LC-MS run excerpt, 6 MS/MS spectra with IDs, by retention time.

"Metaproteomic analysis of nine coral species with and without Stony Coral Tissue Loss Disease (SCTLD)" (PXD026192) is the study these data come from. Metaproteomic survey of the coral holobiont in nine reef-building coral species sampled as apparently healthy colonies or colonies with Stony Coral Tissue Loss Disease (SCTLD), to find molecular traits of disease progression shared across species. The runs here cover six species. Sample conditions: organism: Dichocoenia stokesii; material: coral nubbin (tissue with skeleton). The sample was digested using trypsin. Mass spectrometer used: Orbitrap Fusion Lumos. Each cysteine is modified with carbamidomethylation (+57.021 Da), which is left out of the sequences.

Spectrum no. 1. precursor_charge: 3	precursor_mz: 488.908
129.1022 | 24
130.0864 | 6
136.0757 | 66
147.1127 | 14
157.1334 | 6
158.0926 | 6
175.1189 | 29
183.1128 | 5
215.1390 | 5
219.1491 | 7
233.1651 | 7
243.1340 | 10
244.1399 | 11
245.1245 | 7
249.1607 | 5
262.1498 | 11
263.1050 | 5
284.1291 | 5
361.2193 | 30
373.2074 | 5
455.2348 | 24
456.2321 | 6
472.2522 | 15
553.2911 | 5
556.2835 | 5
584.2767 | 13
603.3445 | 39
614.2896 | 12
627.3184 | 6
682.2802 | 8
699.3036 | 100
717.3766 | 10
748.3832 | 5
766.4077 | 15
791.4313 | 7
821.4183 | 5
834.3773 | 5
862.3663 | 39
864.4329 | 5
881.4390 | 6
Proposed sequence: RSPNEDYIEVSR
Est. probability: 0.99
Calculated mass: 1463.7005 Da | Explained intensity: 76% | Measured neutral mass: 1463.702 Da | Stretches of unproven order: R1-S2, P3-N4, I8-E9
Fragment matches: 175.1189 -> y1, 262.1498 -> y2, 361.2193 -> y3, 603.3445 -> y5, 766.4077 -> y6, 881.4390 -> y7, 244.1399 -> b2, 455.2348 -> b4, 584.2767 -> b5, 699.3036 -> b6, 862.3663 -> b7, 158.0926 -> y1-NH3, 245.1245 -> y2-NH3, 472.2522 -> y4-H2O, 284.1291 -> b5-NH3++, 682.2802 -> b6-NH3, 556.2835 -> a5, 834.3773 -> a7, 215.1390 -> internal-IE-CO, 243.1340 -> internal-IE, 136.0757 -> imm. Y

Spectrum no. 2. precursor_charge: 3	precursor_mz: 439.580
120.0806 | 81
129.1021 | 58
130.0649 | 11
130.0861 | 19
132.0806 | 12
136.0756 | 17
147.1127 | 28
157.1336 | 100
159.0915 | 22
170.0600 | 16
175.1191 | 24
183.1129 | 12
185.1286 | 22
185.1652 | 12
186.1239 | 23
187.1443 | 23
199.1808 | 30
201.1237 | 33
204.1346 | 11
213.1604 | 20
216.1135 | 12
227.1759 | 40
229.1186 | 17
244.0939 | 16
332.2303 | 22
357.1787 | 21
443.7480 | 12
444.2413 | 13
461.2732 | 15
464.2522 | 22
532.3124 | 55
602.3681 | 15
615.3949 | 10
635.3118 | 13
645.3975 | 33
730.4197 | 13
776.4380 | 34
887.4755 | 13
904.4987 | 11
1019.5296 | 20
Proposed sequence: AILDQMIAEGKK
Est. probability: 0.99
Calculated mass: 1315.7170 Da | Explained intensity: 65% | Measured neutral mass: 1315.718 Da | Stretches of unproven order: A1-I2, G10-K11
Fragment matches: 147.1127 -> y1, 332.2303 -> y3, 461.2732 -> y4, 532.3124 -> y5, 645.3975 -> y6, 776.4380 -> y7, 904.4987 -> y8, 1019.5296 -> y9, 185.1286 -> b2, 129.1021 -> y1-H2O, 130.0861 -> y1-NH3, 444.2413 -> y4-NH3, 887.4755 -> y8-NH3, 443.7480 -> y8-H2O++, 157.1336 -> a2, 186.1239 -> internal-GK, 199.1808 -> internal-IL-CO, 201.1237 -> internal-LD-CO, 227.1759 -> internal-IL, 229.1186 -> internal-LD, 244.0939 -> internal-DQ, 357.1787 -> internal-LDQ

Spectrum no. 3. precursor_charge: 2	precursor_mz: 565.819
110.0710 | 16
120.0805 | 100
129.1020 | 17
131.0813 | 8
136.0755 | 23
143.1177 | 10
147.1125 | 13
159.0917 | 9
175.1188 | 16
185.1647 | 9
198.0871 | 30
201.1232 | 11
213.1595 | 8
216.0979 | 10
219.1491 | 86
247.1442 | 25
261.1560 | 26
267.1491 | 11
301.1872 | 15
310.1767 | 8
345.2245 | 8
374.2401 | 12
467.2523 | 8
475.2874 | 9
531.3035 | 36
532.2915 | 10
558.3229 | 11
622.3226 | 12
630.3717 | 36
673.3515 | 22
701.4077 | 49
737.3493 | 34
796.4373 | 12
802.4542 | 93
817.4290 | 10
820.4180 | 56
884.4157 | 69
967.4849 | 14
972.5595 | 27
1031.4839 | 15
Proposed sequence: ASGLTAVWVAR
Est. probability: 0.99
Calculated mass: 1129.6244 Da | Explained intensity: 32% | Measured neutral mass: 1129.623 Da | Stretches of unproven order: A1-S2, V9-A10
Fragment matches: 175.1188 -> y1, 345.2245 -> y3, 531.3035 -> y4, 630.3717 -> y5, 701.4077 -> y6, 802.4542 -> y7, 972.5595 -> y9, 216.0979 -> b3, 198.0871 -> b3-H2O, 131.0813 -> a2, 159.0917 -> imm. W

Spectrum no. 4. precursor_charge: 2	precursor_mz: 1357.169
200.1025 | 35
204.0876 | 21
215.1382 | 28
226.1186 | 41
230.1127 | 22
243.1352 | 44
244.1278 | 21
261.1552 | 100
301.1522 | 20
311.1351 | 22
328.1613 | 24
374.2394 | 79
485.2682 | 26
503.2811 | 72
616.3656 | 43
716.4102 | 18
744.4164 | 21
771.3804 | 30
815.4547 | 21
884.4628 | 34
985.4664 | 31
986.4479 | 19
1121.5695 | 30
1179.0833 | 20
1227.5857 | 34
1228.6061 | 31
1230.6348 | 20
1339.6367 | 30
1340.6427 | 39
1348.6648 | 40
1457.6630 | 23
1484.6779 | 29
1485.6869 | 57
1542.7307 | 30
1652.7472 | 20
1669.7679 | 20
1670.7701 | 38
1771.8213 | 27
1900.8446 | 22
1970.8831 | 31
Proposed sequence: ELDDLNERLEEQGGATQAQIELNK
Est. probability: 0.90
Calculated mass: 2712.3202 Da | Explained intensity: 58% | Measured neutral mass: 2712.323 Da | Stretches of unproven order: E1-L2, D3-R8, L9-E10, E11-Q12, G13-A15, T16-Q17, N23-K24
Fragment matches: 261.1552 -> y2, 374.2394 -> y3, 503.2811 -> y4, 616.3656 -> y5, 744.4164 -> y6, 815.4547 -> y7, 243.1352 -> b2, 985.4664 -> b8, 1227.5857 -> b10, 1484.6779 -> b12, 1669.7679 -> b15, 244.1278 -> y2-NH3, 485.2682 -> y4-H2O, 1652.7472 -> b15-NH3, 215.1382 -> a2, 1348.6648 -> parent-NH3++, 200.1025 -> internal-QA, 230.1127 -> internal-TQ, 301.1522 -> internal-ATQ, 328.1613 -> internal-QAQ, 1670.7701 -> b15 isotope

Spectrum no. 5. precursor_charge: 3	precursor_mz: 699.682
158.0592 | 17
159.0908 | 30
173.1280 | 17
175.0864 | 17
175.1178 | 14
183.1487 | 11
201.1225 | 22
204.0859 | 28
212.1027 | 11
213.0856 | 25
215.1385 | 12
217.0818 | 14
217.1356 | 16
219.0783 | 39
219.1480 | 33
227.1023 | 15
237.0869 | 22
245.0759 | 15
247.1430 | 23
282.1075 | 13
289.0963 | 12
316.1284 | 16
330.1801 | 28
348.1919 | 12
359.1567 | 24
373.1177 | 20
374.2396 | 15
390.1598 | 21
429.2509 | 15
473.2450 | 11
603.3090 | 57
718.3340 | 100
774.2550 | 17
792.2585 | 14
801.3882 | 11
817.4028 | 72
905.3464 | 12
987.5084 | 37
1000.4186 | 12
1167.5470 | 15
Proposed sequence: VFTVWEGYQGLVDGGDNIK
Est. probability: 0.90
Calculated mass: 2096.0215 Da | Explained intensity: 55% | Measured neutral mass: 2096.024 Da | Stretches of unproven order: V1-F2, V4-Q9, G14-D16, N17-K19
Fragment matches: 374.2396 -> y3, 603.3090 -> y6, 718.3340 -> y7, 817.4028 -> y8, 987.5084 -> y10, 247.1430 -> b2, 348.1919 -> b3, 1167.5470 -> b10, 330.1801 -> b3-H2O, 429.2509 -> b4-H2O, 801.3882 -> b7-H2O, 219.1480 -> a2, 173.1280 -> internal-TV-CO, 201.1225 -> internal-TV, 316.1284 -> internal-WE, 159.0908 -> imm. W

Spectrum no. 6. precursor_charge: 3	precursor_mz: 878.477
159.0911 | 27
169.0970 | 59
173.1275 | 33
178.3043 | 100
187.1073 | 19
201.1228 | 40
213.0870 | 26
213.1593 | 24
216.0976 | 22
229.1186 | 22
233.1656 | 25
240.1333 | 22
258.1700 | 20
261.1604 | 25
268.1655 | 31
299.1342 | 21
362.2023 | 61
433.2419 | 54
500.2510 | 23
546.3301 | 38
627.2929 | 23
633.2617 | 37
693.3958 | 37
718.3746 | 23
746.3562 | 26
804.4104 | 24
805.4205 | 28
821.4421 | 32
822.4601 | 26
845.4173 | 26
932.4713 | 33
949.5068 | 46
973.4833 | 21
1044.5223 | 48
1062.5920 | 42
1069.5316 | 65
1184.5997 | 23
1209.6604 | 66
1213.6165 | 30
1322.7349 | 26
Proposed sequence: ISSETDLVQAPAVLFLQQFLASQK
Est. probability: 0.99
Calculated mass: 2632.4112 Da | Explained intensity: 69% | Measured neutral mass: 2632.409 Da | Stretches of unproven order: I1-S2, S3-D6, P11-V13, S22-K24
Fragment matches: 362.2023 -> y3, 433.2419 -> y4, 546.3301 -> y5, 693.3958 -> y6, 821.4421 -> y7, 949.5068 -> y8, 1062.5920 -> y9, 1209.6604 -> y10, 1322.7349 -> y11, 201.1228 -> b2, 633.2617 -> b6, 746.3562 -> b7, 845.4173 -> b8, 973.4833 -> b9, 1044.5223 -> b10, 804.4104 -> y7-NH3, 932.4713 -> y8-NH3, 822.4601 -> y15-NH3++, 173.1275 -> a2, 169.0970 -> internal-AP, 213.1593 -> internal-LV, 216.0976 -> internal-SQ, 229.1186 -> internal-DL, 233.1656 -> internal-LF-CO, 240.1333 -> internal-APA, 261.1604 -> internal-LF, 268.1655 -> internal-PAV